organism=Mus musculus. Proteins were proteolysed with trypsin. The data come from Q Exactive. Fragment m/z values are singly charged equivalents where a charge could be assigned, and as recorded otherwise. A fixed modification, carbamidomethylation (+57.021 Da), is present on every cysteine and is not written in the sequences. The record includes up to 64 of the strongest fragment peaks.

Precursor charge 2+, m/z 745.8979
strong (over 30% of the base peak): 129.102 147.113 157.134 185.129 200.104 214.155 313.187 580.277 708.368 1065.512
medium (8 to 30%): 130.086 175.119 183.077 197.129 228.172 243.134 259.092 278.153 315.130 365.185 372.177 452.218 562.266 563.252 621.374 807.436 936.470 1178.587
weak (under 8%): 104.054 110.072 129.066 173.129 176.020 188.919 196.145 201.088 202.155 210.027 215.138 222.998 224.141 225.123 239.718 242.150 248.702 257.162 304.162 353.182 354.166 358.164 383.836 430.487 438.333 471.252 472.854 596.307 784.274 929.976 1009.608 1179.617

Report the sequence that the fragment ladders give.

The precursor ion at m/z 745.8979 carries charge 2+, so its neutral mass is 1489.781 Da.

y series, read from the C-terminus, starting from water plus a proton (19.018):
y1 147.113: +128.095 = K
y2 278.153: +131.040 = M
y3 365.185: +87.032 = S
y4 452.218: +87.033 = S
y5 580.277: +128.059 = Q
y6 708.368: +128.091 = K
y7 807.436: +99.068 = V
y8 936.470: +129.034 = E
y9 1065.512: +129.042 = E
Intact peptide (MH+) less the final y ion: 425.28 = residues not identified by this step

b series, N-terminal end first, starting from the mass of a proton (1.007):
b2 185.129: +184.122 = a gap that may be A + L/I (this step gives no order)
b3 313.187: +128.058 = Q

Across the two ladders, b 313.187 to the complement of y 1065.512: 113.10 = L/I

The steps fix <184.122>QLEEVKQSSMK, where a mass stands for residues that they leave open. Each L may be isoleucine.

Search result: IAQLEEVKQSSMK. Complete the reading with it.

Gap 184.122 -> IA (184.121)
The peptide's calculated mass is 1489.781 Da.

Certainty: near certain
Interpreted peaks:
147.113	y1
278.153	y2
365.185	y3
452.218	y4
580.277	y5
708.368	y6
807.436	y7
936.470	y8
1065.512	y9
185.129	b2
313.187	b3
129.102	y1-H2O
130.086	y1-NH3
562.266	y5-H2O
563.252	y5-NH3
157.134	a2
200.104	internal-AQ
214.155	internal-QL-CO
215.138	internal-LE-CO
225.123	internal-LE-H2O
228.172	internal-VK
242.150	internal-QL
243.134	internal-LE
257.162	internal-KQ
259.092	internal-EE
354.166	internal-LEE-H2O
372.177	internal-LEE
104.054	imm M